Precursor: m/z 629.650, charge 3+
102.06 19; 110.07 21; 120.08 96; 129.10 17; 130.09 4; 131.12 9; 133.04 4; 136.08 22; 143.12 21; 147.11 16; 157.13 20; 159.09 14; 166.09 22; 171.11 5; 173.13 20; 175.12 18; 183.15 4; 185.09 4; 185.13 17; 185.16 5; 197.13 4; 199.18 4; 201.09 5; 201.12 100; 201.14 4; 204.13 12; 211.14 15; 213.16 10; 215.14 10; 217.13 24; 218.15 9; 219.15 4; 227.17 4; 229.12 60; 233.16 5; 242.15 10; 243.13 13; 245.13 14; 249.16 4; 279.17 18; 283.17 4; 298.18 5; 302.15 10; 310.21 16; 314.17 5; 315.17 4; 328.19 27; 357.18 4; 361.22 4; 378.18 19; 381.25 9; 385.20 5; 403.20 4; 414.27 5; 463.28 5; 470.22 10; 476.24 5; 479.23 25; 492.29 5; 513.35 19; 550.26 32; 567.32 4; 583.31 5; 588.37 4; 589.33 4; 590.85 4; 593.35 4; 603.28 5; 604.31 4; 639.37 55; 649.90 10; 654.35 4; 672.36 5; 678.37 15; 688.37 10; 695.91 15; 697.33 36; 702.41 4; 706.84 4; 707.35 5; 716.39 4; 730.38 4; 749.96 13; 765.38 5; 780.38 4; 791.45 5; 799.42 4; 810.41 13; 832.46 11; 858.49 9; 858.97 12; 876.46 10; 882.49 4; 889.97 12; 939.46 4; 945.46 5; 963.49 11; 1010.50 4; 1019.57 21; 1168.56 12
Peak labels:
147.11  y1 +K
218.15  y2 +A
378.18  y3 +C[Carbamidomethyl]
479.23  y4 +T
550.26  y5 +A
697.33  y6 +F
810.41  y7 +L
939.46  y8 +E
1010.50  y9 +A
1168.56  y11 +GT
706.84  y13++ +PF
780.38  y14++ +F
229.12  b2 +DI
328.19  b3 +V
129.10  y1-H2O
130.09  y1-NH3
201.12  a2
302.15  int(PFG)
314.17  int(AEL)
403.20  int(PFGT)
102.06  immonium E
120.08  immonium F
133.04  immonium C(cam)
Likeliest peptide: DIVFPFGTAELFATC[Carbamidomethyl]AK (prob. 99%)
Mods: carbamidomethylation on C15
Chemical formula: C88H131N19O25S
Calculated monoisotopic mass: 1885.9284 Da
Backbone bonds with an ion: 13 of 16
Protein match: Cilia- and flagella-associated protein 52 (CFAP52, Q8N1V2)
Residues: 337-353
Taxon: Homo sapiens

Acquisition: The analysed material came from Homo sapiens. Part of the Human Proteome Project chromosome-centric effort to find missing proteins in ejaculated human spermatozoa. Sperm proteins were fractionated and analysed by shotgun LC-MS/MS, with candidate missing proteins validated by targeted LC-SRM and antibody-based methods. Conditions of this sample: material: ejaculated spermatozoa. Fragmented by HCD.